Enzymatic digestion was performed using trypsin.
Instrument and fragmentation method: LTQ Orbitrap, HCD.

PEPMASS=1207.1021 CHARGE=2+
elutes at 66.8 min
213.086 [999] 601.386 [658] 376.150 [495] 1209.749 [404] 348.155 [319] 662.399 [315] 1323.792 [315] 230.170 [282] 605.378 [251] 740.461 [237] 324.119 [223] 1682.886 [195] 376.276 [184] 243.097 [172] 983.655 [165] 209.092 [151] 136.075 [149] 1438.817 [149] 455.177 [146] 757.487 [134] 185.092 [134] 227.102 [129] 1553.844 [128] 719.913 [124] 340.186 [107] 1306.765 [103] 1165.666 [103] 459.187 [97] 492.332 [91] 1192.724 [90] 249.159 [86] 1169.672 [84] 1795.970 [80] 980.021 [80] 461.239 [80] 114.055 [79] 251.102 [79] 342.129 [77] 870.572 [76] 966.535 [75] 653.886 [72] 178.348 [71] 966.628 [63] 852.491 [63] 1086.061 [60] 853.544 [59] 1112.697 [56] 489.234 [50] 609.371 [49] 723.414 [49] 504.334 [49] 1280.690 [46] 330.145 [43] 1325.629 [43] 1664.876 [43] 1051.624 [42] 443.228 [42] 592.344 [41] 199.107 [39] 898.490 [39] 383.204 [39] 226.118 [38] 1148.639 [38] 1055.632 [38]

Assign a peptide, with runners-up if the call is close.
[+42.0106]-AEPDYIEDDNPELIRPQK[+229.1629] (99%)

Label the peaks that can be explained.
mz,ion
213.086,internal-PD
601.386,y3
376.150,internal-PDY
1209.749,y8
662.399,y9^2
1323.792,y9
230.170,intact tag
740.461,y4-17
324.119,internal-EPD-18
1682.886,y12
376.276,y1
243.097,b2
983.655,y6
209.092,internal-EP-18
136.075,Imm-Y
1438.817,y10
455.177,b4
757.487,y4
185.092,internal-PD-28
227.102,internal-EP
1553.844,y11
719.913,y10^2
340.186,internal-PEL
1306.765,y9-17
1192.724,y8-17
1795.970,y13
980.021,y14^2
114.055,b1
342.129,internal-EPD
870.572,y5
653.886,y9-17^2
966.628,y6-17
1086.061,y16^2
853.544,y5-17
1112.697,y7
489.234,internal-PDYI
609.371,internal-PELIR
504.334,y2
1664.876,y12-18
199.107,internal-EP-28
898.490,y13^2
226.118,internal-PQ

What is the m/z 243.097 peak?
The ion observed at m/z 243.097 is b2. It represents the first 2 residues (AE), charge 1+.

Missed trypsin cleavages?
It has none.

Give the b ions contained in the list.
b1, b2 and b4.

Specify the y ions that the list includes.
y1, y2, y3, y4, y5, y6, y7, y8, y9, y10, y11, y12, y13, y14 and y16.